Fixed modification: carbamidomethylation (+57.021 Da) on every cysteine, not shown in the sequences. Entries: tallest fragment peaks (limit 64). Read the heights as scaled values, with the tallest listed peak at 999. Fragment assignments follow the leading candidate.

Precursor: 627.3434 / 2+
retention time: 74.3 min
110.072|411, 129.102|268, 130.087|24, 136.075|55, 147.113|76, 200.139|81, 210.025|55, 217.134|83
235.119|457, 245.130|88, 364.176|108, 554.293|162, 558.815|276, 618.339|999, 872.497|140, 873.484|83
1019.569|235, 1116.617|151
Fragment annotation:
y1 +K	147.113
y7	872.497
y8 +F	1019.569
y9 +P	1116.617
y9^2+	558.815
b2 +HP	235.119
b9^2+	554.293
y1-H2O	129.102
y1-NH3	130.087
b3-H2O	364.176
precursor-H2O^2+	618.339
int. PF-CO	217.134
int. PF	245.130
H immonium	110.072
Peptide matches:
1. HPFMIERPVK | good, 90%
PTMs: none
Molecular formula: C58H92N16O13S
Monoisotopic mass: 1252.6750 Da
Precursor error: -2.2 ppm
Intensity explained: 93%
Protein match: ATP synthase gamma chain (atpG, Q88BX3)
Position in protein: 65-74
Organism: Pseudomonas putida
Precursor neutral mass: 1252.672 Da

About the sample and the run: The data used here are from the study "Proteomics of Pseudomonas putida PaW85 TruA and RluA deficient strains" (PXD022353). Taxonomy: Pseudomonas putida KT2440. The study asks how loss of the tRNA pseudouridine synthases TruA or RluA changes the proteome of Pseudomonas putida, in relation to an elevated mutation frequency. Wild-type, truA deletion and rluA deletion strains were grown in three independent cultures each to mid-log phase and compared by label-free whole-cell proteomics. Conditions of this sample: strain: PaW85 (KT2440 isogenic); material: whole cells; genotype: truA deletion; medium: M9 glucose + casamino acids; time: mid-log phase. Enzyme: trypsin. Which instrument? LTQ Orbitrap XL.